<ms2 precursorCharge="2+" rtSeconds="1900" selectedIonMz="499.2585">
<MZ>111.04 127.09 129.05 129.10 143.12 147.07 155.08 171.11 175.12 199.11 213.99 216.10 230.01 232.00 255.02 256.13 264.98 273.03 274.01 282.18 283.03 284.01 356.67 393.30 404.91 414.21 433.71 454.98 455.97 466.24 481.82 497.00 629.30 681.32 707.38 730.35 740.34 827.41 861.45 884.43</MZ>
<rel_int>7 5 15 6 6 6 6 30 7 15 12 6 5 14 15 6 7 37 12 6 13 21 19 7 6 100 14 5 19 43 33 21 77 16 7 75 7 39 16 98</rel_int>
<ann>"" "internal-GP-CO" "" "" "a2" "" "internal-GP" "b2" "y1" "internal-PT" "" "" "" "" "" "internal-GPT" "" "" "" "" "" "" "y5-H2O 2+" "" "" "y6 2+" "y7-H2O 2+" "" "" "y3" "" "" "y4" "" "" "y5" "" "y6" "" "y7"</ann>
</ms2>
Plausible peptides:
* IGPTYYQR (0.99)
PTMs: none | Precursor error: -0.4 ppm | Intensity explained: 63% | Bond coverage: 6 of 7 | Protein match: DNA-directed RNA polymerase II subunit RPB2 (POLR2B, P30876) | Taxon: Homo sapiens | Observed mass: 996.502 Da | Residues whose order the peaks leave open: Y6-Q7

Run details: Organism: Homo sapiens. Which fragmentation method? HCD.